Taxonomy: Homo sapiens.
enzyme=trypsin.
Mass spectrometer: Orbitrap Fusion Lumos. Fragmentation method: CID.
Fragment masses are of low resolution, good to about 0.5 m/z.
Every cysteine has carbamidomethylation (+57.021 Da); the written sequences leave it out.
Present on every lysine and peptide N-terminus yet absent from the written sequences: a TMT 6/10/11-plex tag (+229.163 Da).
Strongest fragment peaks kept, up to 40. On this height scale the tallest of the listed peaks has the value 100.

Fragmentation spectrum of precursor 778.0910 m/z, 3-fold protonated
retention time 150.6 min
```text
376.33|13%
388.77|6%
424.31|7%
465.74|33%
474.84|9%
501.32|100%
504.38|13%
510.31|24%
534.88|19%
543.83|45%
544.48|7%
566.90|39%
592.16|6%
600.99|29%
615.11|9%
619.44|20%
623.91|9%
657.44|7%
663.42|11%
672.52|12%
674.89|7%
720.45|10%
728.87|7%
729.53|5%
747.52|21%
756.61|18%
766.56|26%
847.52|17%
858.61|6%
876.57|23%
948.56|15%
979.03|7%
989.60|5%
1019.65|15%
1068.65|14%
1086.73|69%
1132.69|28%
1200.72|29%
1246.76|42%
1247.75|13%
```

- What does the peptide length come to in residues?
  A total of 17 residues.

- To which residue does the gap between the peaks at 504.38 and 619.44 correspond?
  gap=115.06; residue=aspartate (D); residue mass=115.03

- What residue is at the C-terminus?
  The residue is lysine (K).

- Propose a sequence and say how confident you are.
  SSVCLATALNPIEQDQK
P(correct): 0.99

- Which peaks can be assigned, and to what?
    376.33 y1
  388.77 b5 2+
  424.31 b6 2+
  474.84 b7 2+
  501.32 b8-H2O 2+
  504.38 y2
  510.31 b8 2+
  543.83 y7 2+
  566.90 b9 2+
  600.99 y8 2+
  615.11 b10-H2O 2+
  619.44 y3
  623.91 b10 2+
  657.44 y9 2+
  663.42 b4
  672.52 b11 2+
  728.87 b12 2+
  747.52 y4
  847.52 b6
  858.61 y5-H2O
  876.57 y5
  948.56 b7
  979.03 b16 2+
  989.60 y6
  1019.65 b8
  1068.65 y7-H2O
  1086.73 y7
  1132.69 b9
  1200.72 y8
  1246.76 b10
  1247.75 b10 isotope

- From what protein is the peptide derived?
  Serine/threonine-protein kinase SMG1 (SMG1, Q96Q15), residues 1296 to 1312.

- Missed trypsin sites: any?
  The peptide contains none.

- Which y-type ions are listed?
  y1, y2, y3, y4, y5, y6, y7, y8 and y9.